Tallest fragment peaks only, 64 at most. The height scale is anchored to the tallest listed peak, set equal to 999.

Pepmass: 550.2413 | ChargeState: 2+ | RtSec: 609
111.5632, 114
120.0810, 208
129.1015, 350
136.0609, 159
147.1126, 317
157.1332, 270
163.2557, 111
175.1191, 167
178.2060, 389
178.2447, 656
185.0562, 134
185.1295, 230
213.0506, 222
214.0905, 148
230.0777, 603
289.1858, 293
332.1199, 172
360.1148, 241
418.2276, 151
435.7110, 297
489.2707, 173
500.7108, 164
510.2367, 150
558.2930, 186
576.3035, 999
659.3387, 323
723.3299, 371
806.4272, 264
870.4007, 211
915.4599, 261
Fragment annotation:
120.0810 → Imm-F
129.1015 → y1-18
147.1126 → y1
213.0506 → b2-17
230.0777 → b2
289.1858 → y3
360.1148 → b3-17
418.2276 → y4
435.7110 → y8^2
489.2707 → y5
558.2930 → y6-18
576.3035 → y6
659.3387 → y7-64
723.3299 → y7
870.4007 → y8
Proposed sequence: DNFM[+15.9949]SAEAAK
Confidence: near certain
Also possible: none
Mods: oxidation on M4 | Formula: C45H70N12O18S | Calculated monoisotopic mass: 1098.4652 Da | Mass error: +2.6 ppm | Bond coverage: 7 of 9 | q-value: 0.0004 | From protein: Uncharacterized protein (I4F81_008442, A0ACC3C6S4) | Residues the ladder does not order: D1-N2

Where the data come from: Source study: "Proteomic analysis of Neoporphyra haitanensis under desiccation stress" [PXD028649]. Taxonomy: Pyropia haitanensis. Recorded for this sample: material: thalli; treatment: hydrated (control). The protein sample was treated with trypsin for digestion. The measurements used Orbitrap Fusion Lumos as the mass spectrometer and HCD for fragmentation.